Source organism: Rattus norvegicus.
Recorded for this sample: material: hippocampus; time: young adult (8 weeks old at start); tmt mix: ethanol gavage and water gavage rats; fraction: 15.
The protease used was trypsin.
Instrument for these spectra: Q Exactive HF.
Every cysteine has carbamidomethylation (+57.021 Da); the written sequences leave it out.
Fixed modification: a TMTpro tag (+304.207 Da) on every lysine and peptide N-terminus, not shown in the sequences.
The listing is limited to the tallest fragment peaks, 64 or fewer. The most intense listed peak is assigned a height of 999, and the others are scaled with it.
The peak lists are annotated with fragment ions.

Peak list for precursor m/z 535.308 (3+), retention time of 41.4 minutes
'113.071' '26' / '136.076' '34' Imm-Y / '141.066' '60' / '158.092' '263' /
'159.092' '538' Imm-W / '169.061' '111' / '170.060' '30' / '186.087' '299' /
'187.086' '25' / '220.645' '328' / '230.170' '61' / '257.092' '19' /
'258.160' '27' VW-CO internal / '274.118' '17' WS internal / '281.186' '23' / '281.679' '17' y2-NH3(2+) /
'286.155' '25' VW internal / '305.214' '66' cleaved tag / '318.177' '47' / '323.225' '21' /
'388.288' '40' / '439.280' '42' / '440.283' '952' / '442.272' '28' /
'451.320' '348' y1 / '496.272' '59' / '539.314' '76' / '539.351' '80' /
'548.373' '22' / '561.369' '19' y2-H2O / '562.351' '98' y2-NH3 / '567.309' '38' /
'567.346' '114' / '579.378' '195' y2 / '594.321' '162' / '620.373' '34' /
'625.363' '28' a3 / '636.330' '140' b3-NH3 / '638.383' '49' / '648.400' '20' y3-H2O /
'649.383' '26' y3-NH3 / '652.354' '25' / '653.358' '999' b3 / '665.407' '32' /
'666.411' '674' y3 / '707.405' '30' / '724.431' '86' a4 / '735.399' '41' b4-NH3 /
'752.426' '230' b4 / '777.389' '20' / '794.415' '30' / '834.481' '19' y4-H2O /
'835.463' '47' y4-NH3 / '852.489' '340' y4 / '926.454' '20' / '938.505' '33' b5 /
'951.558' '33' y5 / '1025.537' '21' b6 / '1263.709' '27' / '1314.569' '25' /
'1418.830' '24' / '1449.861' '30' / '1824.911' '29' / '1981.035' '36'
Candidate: NAYVWSQK
Estimated confidence: 99%
Mods: only the fixed ones | Elemental formula: C62[13C]14H116N14[15N]4O19 | Share of listed intensity explained: 55% | Taxon: Rattus norvegicus | Measured neutral mass: 1602.902 Da